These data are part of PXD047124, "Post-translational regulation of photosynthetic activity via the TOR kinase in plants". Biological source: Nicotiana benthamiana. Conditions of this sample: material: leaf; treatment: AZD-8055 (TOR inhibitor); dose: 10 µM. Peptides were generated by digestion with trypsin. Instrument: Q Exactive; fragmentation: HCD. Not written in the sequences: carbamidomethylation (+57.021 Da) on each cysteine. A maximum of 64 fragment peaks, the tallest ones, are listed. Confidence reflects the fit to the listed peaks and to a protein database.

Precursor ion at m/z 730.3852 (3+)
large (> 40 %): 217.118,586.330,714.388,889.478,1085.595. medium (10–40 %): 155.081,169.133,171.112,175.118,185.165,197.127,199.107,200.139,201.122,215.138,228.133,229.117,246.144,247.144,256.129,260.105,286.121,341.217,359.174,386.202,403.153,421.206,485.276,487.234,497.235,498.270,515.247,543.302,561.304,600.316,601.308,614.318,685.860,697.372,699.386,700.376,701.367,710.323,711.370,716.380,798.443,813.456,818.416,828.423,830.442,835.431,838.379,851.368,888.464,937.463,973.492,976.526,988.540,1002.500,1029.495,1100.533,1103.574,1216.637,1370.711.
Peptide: SSVFVTPTPGMPVSQIWVQ[+0.9840]K
Assignment confidence: high
Molecular formula: C101H157N23O29S; Theoretical neutral mass: 2188.1238 Da; Error: +4.5 ppm; Bond coverage: 9 of 19; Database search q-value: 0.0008; Order taken from the database: S2-F4, T6-T8, P9-G10, S14-I16, W17-K20
Annotation: 246.14 a(3), 256.13 b(3)-H2O, 286.12 internal-PGM, 421.21 b(4), 543.30 y(9)(2+), 561.30 y(4), 600.32 y(10)-NH3(2+), 685.86 y(12)(2+), 701.37 y(19)(3+), 835.43 y(15)(2+), 889.48 y(7), 973.49 b(10), 988.54 y(8), 1085.60 y(9), 1216.64 y(10), 1370.71 y(12)